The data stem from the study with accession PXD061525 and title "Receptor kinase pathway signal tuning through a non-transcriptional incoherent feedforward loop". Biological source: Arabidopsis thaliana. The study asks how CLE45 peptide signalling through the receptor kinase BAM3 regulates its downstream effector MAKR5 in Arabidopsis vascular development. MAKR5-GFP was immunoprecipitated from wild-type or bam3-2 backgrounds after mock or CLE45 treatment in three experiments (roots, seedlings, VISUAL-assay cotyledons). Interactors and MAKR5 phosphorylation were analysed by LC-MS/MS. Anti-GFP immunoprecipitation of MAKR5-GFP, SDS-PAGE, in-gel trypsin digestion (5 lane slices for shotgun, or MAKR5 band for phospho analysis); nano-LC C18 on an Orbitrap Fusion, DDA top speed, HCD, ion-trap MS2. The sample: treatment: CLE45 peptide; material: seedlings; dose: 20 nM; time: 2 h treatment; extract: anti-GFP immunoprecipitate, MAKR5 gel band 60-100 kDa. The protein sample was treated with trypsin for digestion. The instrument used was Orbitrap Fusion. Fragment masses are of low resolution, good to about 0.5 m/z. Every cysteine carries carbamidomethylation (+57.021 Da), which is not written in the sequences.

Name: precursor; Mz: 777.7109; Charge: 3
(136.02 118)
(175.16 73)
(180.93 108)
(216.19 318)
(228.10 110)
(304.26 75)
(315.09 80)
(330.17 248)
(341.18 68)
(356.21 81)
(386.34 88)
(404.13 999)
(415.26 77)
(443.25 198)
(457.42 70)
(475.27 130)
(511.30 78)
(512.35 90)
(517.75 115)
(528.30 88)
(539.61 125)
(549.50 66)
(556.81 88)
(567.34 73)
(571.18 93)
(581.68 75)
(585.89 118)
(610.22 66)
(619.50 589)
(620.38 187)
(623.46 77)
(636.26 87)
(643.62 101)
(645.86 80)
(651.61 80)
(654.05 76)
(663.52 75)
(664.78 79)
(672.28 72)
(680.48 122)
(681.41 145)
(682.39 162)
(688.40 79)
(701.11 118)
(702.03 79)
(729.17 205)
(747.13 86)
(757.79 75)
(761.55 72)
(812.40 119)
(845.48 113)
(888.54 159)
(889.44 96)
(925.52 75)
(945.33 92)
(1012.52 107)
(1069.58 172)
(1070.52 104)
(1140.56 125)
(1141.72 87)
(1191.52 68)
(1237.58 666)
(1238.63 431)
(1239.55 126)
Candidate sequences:
- SQNLLSSSGGYPAGSLMSHAGGPR - almost certain
Formula: C97H155N31O34S; Precursor error: +1.5 ppm; Bond coverage: 16 of 23; Measured neutral mass: 2330.111 Da; Stretches of unproven order: S1-Q2, S18-H19, G21-P23
Peak assignments:
- 136.02: imm(Y)
- 175.16: y1
- 216.19: b2
- 330.17: b3
- 341.18: y7^2+
- 386.34: y4
- 415.26: a4
- 443.25: b4
- 457.42: y5
- 528.30: a5
- 571.18: y12^2+
- 619.50: y13^2+
- 681.41: y7
- 701.11: y14^2+
- 757.79: y16^2+
- 812.40: y8
- 888.54: y19^2+
- 925.52: y9
- 945.33: y20^2+
- 1012.52: y10
- 1069.58: y11
- 1070.52: y11 isotope
- 1140.56: y12
- 1141.72: y12 isotope
- 1191.52: b12
- 1237.58: y13
- 1238.63: y13 isotope